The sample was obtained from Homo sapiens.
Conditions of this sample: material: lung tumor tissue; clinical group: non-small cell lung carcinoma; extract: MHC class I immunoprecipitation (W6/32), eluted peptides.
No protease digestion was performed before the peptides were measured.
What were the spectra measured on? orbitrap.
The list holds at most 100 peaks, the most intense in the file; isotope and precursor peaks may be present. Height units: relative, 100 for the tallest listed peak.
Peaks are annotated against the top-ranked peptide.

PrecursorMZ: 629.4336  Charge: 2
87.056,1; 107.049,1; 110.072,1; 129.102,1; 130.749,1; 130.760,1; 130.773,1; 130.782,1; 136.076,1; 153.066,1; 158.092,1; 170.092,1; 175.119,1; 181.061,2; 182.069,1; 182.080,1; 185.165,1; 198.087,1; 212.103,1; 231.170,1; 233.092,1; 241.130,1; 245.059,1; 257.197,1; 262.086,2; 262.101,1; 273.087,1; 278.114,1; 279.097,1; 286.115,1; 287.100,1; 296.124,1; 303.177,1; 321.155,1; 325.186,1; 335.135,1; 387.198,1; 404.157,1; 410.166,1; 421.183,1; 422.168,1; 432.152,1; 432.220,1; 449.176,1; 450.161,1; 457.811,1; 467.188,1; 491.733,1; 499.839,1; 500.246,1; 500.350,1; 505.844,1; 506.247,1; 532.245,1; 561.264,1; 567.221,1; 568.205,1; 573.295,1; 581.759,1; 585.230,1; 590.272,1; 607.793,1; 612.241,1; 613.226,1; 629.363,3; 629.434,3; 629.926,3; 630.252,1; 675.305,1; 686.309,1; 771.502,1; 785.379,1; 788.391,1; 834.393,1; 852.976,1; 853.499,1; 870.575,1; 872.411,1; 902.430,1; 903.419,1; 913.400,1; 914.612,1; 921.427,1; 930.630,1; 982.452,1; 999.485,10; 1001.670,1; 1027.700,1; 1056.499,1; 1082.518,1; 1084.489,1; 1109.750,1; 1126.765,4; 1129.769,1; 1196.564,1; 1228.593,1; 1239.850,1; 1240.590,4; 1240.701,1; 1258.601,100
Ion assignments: y(2) +VL 231.170, y(8) 930.630, y(9) +A 1001.670, y(10) +K 1129.769, b(2) +KK 257.197, b(8) 914.612, b(8) 2+ 457.811, b(9) +I 1027.700, b(10) +V 1126.765, b(9)-NH3 2+ 505.844, b(10)-NH3 1109.750, p 2+ 629.434
Hits:
- KKAKTTKKIVL, 0.60